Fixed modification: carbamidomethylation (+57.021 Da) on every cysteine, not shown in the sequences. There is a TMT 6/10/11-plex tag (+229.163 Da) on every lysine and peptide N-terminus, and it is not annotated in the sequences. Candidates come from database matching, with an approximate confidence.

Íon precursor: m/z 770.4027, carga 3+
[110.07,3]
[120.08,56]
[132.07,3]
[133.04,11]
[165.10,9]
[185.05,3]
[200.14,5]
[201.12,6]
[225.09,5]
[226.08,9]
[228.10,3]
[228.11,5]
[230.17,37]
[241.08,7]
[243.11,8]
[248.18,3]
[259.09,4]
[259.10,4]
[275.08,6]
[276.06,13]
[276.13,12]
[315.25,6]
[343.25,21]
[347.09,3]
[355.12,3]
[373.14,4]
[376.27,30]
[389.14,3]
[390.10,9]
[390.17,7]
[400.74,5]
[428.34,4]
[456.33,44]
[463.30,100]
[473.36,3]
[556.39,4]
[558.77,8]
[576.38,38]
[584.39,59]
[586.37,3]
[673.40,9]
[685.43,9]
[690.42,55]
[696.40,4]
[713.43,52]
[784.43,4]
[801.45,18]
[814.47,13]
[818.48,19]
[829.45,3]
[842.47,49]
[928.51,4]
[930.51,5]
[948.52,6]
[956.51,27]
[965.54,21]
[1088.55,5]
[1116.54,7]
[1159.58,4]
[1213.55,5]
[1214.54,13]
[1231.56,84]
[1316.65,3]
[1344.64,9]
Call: LLQEENCDIFQNLSK (secure)
Precursor mass error: -11.9 ppm; Intensity explained: 91%; Bonds covered: 14 of 14; Source protein: 3',5'-cyclic-AMP phosphodiesterase 4A (Pde4a, O89084); Position in protein: 499-513; Protein's organism: Mus musculus; Order not fixed by the main ion series: none
Identified fragments: immonium F 120.08, immonium C(cam) 133.04, LS internal 201.12, whole tag 230.17, EE-H2O internal 241.08, QN internal 243.11, EE internal 259.09, NC internal 275.08, CD internal 276.06, FQ internal 276.13, a1 315.25, b1 343.25, y1 376.27, CDI internal 389.14, NCD internal 390.10, FQN internal 390.17, y5-H2O++ 400.74, a2 428.34, b2 456.33, y2 463.30, a3 556.39, y3 576.38, b3 584.39, y4-NH3 673.40, a4 685.43, y4 690.42, b4-NH3 696.40, b4 713.43, y5-NH3 801.45, a5 814.47, y5 818.48, b5 842.47, a6 928.51, y6-NH3 948.52, b6 956.51, y6 965.54, a7 1088.55, b7 1116.54, b8-H2O 1213.55, b8-NH3 1214.54, b8 1231.56, a9 1316.65, b9 1344.64

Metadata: This sample is of Mus musculus origin. Recorded for this sample: run type: fraction series; material: striatum; mixed conditions: vehicle + L-dopa and sitagliptin + L-dopa; fraction: fraction 03. Cleavage enzyme: trypsin. Precursors were fragmented using HCD; instrument: Orbitrap Exploris 240.